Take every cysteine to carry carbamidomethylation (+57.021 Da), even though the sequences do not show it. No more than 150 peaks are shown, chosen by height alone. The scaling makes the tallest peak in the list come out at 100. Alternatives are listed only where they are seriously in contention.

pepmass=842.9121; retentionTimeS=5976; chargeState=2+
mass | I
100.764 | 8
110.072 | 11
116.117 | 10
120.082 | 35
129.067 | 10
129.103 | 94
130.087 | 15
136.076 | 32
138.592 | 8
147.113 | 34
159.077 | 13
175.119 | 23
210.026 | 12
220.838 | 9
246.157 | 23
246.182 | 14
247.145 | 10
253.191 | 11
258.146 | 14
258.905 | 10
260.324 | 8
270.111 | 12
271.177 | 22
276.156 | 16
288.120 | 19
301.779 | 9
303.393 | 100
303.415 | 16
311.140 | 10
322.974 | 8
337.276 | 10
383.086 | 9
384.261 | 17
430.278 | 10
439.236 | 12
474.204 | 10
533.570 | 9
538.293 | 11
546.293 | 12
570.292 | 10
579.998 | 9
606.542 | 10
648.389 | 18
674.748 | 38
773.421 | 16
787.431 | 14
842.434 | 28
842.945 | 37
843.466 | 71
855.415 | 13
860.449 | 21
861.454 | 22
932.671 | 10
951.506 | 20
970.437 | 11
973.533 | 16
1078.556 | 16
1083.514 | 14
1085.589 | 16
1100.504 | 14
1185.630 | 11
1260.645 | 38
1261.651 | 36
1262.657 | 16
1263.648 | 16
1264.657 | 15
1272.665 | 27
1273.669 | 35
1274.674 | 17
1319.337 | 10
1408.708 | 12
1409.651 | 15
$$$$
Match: KFYYIDTTDYEVK 99%
Modified residues: none
Theoretical neutral mass: 1683.8032 Da
Mass error: +3.8 ppm
Matched intensity: 22%
Bond coverage: 8 of 12
Measured neutral mass: 1683.810 Da
Order taken from the database: K1-F2, T7-D9, Y10-E11
Matched peaks: 120.082 [imm F] | 129.103 [y1-H2O] | 130.087 [y1-NH3] | 136.076 [imm Y] | 147.113 [y1] | 246.182 [y2] | 439.236 [b3] | 538.293 [y4] | 855.415 [y7] | 970.437 [y8] | 1083.514 [y9] | 1409.651 [y11]

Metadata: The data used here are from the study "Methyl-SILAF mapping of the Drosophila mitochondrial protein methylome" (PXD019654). Sample source (organism): Drosophila melanogaster. Digest: trypsin. The experiment used HCD for fragmentation.